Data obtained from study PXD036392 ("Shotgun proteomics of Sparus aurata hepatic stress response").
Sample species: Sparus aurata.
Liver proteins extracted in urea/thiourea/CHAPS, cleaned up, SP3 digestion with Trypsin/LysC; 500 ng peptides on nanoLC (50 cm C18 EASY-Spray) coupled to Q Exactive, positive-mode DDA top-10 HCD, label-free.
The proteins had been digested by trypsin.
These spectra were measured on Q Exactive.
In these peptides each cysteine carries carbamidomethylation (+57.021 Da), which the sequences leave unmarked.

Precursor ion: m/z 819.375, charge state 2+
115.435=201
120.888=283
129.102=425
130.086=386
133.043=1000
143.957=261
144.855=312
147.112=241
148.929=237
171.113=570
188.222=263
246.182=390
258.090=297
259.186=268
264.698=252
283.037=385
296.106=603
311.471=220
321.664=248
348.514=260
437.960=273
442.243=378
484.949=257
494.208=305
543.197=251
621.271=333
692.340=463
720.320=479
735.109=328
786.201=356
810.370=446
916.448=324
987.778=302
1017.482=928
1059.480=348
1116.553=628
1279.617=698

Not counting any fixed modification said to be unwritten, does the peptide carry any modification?
No modification to report.

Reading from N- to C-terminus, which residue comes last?
The residue is lysine (K).

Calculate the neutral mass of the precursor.
1636.735 Da, obtained as 2 × (m/z − 1.00728).

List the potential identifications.
TPCYVTSHSETEVK
Probability correct: 99%
Not ruled out: none in contention

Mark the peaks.
mz,ion
147.112,y1
246.182,y2
692.340,y6
916.448,y8
1017.482,y9
1116.553,y10
1279.617,y11
720.320,y12^2+
621.271,b5
129.102,y1-18
130.086,y1-17
171.113,a2
810.370,prec-18^2+
258.090,internal PC
133.043,C(cam) immonium